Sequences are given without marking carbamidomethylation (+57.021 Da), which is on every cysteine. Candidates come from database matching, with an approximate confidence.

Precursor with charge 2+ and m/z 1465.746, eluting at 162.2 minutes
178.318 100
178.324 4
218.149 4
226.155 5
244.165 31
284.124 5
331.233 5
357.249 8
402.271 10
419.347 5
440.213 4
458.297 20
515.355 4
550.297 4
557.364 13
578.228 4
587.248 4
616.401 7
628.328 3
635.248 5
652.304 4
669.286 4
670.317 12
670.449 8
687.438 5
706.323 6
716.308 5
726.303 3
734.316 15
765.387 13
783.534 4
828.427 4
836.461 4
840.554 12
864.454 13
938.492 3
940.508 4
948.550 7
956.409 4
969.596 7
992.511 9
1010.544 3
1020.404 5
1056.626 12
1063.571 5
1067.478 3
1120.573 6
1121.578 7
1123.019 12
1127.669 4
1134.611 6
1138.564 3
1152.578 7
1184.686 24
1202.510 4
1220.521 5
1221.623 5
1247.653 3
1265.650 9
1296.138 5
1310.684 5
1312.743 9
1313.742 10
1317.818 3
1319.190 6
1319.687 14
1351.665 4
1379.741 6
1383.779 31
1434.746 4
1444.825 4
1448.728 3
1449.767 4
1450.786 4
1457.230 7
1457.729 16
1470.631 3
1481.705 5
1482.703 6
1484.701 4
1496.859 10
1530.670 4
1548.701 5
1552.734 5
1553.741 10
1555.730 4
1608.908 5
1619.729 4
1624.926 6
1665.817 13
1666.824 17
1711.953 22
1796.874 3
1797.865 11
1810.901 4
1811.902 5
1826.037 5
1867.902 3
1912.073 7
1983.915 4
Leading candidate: GGILSAEHVQQTEMAIMADNFATLALAK
Probability correct: 99%
Other contenders: none found
Elemental formula: C127H208N34O41S2 | Share of listed intensity explained: 26% | Backbone bonds with an ion: 18 of 27 | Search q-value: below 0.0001 | Observed mass: 2929.477 Da | Order not fixed by the main ion series: G1-E7, E13-M14, N20-F21, A27-K28
Matched peaks: 1666.82 -> b16 13C; 1457.73 -> parent-NH3²⁺ 13C; 765.39 -> b8; 864.45 -> b9; 1665.82 -> b16; 402.27 -> y4; 1265.65 -> y12; 992.51 -> b10; 948.55 -> y9; 1457.23 -> parent-NH3²⁺; 616.40 -> y6; 1121.58 -> b11 13C; 1134.61 -> y11; 1482.70 -> b14 13C; 1120.57 -> b11; 1063.57 -> y10; 687.44 -> y7; 1552.73 -> b15; 1811.90 -> y17 13C; 1481.71 -> b14; 331.23 -> y3; 1221.62 -> b12; 515.36 -> y5; 1449.77 -> y14; 1810.90 -> y17; 836.46 -> a9; 218.15 -> y2; 1796.87 -> b17; 1867.90 -> b18; 628.33 -> b7; 1247.65 -> y12-H2O
Probably co-isolated: FM[+15.9949]GPEGVGNDSISQIAQGASEGLLVTLPK (2+), giving 244.17 -> y2; 357.25 -> y3; 458.30 -> y4; 557.36 -> y5; 578.23 -> b5; 635.25 -> b6; 670.45 -> y6; 734.32 -> b7; 783.53 -> y7; 840.55 -> y8; 969.60 -> y9; 1020.40 -> b10; 1056.63 -> y10; 1127.67 -> y11; 1184.69 -> y12; 1220.52 -> b12; 1312.74 -> y13; 1383.78 -> y14; 1496.86 -> y15; 1548.70 -> b15; 1619.73 -> b16; 1624.93 -> y16; 1711.95 -> y17; 1912.07 -> y19

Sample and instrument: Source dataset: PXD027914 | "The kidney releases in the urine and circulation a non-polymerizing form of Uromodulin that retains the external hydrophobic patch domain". Recorded for this sample: organism: Homo sapiens; method: Orbitrap Fusion Lumos, trypsin digest, EThcD. Cleaved with trypsin. Peptide fragmentation: HCD.